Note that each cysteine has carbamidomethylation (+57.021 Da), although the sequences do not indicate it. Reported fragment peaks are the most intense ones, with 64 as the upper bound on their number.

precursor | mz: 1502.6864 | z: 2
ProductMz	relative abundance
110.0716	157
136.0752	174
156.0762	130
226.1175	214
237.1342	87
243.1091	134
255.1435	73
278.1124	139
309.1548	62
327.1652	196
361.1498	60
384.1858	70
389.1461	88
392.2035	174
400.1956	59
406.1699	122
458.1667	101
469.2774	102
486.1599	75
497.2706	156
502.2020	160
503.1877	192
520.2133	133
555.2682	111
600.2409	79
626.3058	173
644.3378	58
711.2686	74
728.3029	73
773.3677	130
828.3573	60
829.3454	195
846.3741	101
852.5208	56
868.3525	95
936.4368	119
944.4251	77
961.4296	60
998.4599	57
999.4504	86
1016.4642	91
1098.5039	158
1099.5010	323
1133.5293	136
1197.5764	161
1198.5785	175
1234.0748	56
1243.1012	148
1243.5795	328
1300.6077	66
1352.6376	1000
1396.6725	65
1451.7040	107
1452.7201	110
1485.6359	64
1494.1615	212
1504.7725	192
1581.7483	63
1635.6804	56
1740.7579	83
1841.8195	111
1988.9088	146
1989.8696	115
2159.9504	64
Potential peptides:
1. QNYNPQTGIFTCEVPGVYYFAYHVH (99%)
Chemical formula: C140H190N34O39S
Calculated monoisotopic mass: 3003.3650 Da
Precursor mass error: -2.3 ppm
Cleavages seen: 18 of 24
Species: Homo sapiens
Precursor neutral mass: 3003.358 Da
Residues the ladder does not order: Q1-N2, P5-T7, G8-I9, C12-E13, P15-G16
Annotation: 156.0762 is y1 +H, 255.1435 is y2 +V, 392.2035 is y3 +H, 555.2682 is y4 +Y, 626.3058 is y5 +A, 773.3677 is y6 +F, 936.4368 is y7 +Y, 1099.5010 is y8 +Y, 1198.5785 is y9 +V, 1352.6376 is y11 +PG, 1451.7040 is y12 +V, 1740.7579 is y14 +CE, 1841.8195 is y15 +T, 1988.9088 is y16 +F, 1243.1012 is y21++, 243.1091 is b2 +QN, 406.1699 is b3 +Y, 520.2133 is b4 +N, 846.3741 is b7 +PQT, 1016.4642 is b9 +GI, 237.1342 is y2-H2O, 1234.0748 is y21-H2O++, 389.1461 is b3-NH3, 502.2020 is b4-H2O, 503.1877 is b4-NH3, 600.2409 is b5-NH3, 728.3029 is b6-NH3, 828.3573 is b7-H2O, 829.3454 is b7-NH3, 998.4599 is b9-H2O, 999.4504 is b9-NH3, 1635.6804 is b14-NH3, 1494.1615 is precursor-NH3++, 226.1175 is int PQ, 278.1124 is int NY, 309.1548 is int PQT-H2O, 327.1652 is int PQT, 384.1858 is int PQTG, 400.1956 is int YHV, 497.2706 is int PQTGI, 644.3378 is int PQTGIF, 110.0716 is imm. H, 136.0752 is imm. Y

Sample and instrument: The sample was taken from Homo sapiens. Experimental condition: material: cultured cells; method: SILAC triplex (light, medium, heavy), Q Exactive HCD DDA; mixed cell types: embryonic stem cells, embryonic stem cell-derived MSC, bone marrow-derived MSC; extract: nuclear protein fraction; fraction: 7. Fragmented by HCD.